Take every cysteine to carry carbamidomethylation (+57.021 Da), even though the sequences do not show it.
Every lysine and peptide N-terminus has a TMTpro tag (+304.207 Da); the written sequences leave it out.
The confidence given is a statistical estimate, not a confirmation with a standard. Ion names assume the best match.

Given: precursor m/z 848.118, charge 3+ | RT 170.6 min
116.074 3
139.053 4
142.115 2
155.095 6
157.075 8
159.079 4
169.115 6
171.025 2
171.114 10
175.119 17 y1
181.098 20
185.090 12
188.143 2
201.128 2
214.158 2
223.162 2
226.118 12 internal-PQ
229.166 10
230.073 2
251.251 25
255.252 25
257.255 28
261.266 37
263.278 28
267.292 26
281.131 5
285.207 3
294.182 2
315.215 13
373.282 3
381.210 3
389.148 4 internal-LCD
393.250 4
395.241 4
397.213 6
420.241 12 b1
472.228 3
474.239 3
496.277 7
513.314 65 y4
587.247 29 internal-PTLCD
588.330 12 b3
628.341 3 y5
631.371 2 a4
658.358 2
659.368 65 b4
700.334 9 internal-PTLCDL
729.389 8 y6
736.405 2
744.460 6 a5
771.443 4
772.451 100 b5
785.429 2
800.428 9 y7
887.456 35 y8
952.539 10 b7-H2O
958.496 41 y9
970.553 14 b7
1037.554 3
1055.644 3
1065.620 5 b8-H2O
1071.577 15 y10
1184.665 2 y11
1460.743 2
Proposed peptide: DPAALPTLCDLLASATDPQIR (near certain, 99%)
PTMs: only the fixed ones
Elemental formula: C104[13C]7H185N27[15N]2O36S
Calculated monoisotopic mass: 2541.3433 Da
Bonds covered: 14 of 20
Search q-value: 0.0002
Taxon: Cricetulus griseus
Residues the ladder does not order: P2-A3, P6-T7, L8-D10, P18-I20

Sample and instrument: Taxonomy: Cricetulus griseus. Sample conditions: run type: fraction series; strain: CHO-K1 GS; material: cells; extract: tryptic peptides, high pH reversed-phase fraction; fraction: fraction 3. The protein sample was treated with trypsin for digestion. Acquisition was done on timsTOF Pro.